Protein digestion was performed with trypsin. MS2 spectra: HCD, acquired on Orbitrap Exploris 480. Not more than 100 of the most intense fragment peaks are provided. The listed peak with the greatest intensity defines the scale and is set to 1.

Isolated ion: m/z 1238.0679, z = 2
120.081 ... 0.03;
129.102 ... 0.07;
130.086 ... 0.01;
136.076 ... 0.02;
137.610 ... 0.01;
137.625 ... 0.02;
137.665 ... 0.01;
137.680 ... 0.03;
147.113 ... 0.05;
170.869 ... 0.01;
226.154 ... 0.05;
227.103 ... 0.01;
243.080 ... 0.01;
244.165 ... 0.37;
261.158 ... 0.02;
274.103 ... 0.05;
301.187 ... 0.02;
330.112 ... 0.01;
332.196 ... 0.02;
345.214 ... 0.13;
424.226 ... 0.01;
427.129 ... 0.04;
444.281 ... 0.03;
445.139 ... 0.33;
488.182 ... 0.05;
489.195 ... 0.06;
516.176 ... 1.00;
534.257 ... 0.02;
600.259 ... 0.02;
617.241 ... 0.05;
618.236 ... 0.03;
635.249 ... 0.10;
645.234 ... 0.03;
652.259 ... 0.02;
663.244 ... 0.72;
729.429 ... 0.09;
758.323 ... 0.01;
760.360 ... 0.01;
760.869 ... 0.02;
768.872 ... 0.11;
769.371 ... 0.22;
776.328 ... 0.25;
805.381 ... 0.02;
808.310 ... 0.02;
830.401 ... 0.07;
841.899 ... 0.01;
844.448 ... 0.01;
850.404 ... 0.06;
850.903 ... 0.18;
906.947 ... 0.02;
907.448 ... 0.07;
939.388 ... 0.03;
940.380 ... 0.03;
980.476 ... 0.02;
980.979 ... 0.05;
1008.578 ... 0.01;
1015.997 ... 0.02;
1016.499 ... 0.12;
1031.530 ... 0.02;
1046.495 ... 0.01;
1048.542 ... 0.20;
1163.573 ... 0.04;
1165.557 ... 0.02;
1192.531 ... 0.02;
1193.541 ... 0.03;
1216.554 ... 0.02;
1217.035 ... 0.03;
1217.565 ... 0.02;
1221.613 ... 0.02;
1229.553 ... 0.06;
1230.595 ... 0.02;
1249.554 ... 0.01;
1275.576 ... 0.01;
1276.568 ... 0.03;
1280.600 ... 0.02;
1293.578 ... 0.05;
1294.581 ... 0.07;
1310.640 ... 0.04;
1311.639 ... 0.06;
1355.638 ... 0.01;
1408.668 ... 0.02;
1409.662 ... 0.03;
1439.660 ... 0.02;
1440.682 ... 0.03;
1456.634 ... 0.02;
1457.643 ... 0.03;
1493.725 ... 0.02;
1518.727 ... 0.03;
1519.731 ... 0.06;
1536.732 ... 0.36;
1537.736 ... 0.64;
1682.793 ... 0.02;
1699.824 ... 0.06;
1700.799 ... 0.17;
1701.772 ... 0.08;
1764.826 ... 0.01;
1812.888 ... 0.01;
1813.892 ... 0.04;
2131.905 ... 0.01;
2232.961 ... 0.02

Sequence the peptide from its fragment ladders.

Precursor m/z = 1238.0679, charge = 2+, neutral mass = 2474.121 Da.

Take water plus a proton (19.018) as the start and read the y series from the C-terminus:
y1 147.113: +128.095 = K
y2 244.165: +97.052 = P
y3 345.214: +101.049 = T
y4 444.281: +99.067 = V
y6 729.429: +285.148 = possibly E + R, or V + W (order not shown)
y7 844.448: +115.019 = D
y9 1048.542: +204.094 = possibly F + G (order not shown)
y10 1163.573: +115.031 = D
y11 1310.640: +147.067 = F
y13 1536.732: +226.092 = possibly E + P (order not shown)
y15 1812.888: +276.156 = possibly L/I + Y (order not shown)
From the last y ion to the intact peptide (MH+): 662.24 = a stretch of undetermined residues

The b-ion series, read from the N-terminus, with a start of 1.007 (one proton):
b 243.080: +242.073 = a stretch of undetermined residues
b 330.112: +87.032 = S
b 445.139: +115.027 = D
b 516.176: +71.037 = A
b 663.244: +147.068 = F
b 776.328: +113.084 = L/I
b 939.388: +163.060 = Y

These steps get as far as [gap 242.073]SDAFLY[gap 226.092]FD[gap 204.094]D[gap 285.148]VTPK, leaving the gaps open. Mass does not tell L from I, so L stands for either.

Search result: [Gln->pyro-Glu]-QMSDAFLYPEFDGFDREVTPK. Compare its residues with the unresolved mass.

[Gln->pyro-Glu]-QM accounts for the 242.073 gap (calc. 242.073).
PE accounts for the 226.092 gap (calc. 226.095).
GF accounts for the 204.094 gap (calc. 204.090).
RE accounts for the 285.148 gap (calc. 285.144).
The whole peptide comes to 2474.110 Da, against 2474.121 measured.

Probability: 0.99
Assignments: 120.081 = imm F, 129.102 = y1-H2O+, 130.086 = y1-NH3+, 136.076 = imm Y, 147.113 = y1+, 226.154 = y2-H2O+, 227.103 = int PE, 243.080 = b2+, 244.165 = y2+, 261.158 = int FL, 274.103 = int SDA, 330.112 = b3+, 332.196 = int AFL, 345.214 = y3+, 424.226 = int FLY, 427.129 = b4-H2O+, 444.281 = y4+, 445.139 = b4+, 488.182 = a5+, 489.195 = int PEFD, 516.176 = b5+, 635.249 = a6+, 645.234 = b6-H2O+, 663.244 = b6+, 729.429 = y6+, 758.323 = b7-H2O+, 760.360 = y13-NH3++, 768.872 = y13++, 776.328 = b7+, 841.899 = y14-NH3++, 844.448 = y7+, 850.404 = y14++, 906.947 = y15++, 939.388 = b8+, 980.476 = y16++, 1015.997 = y17++, 1048.542 = y9+, 1163.573 = y10+, 1229.553 = precursor-NH3++, 1310.640 = y11+, 1518.727 = y13-H2O+, 1536.732 = y13+, 1537.736 = y13+ isotope, 1812.888 = y15+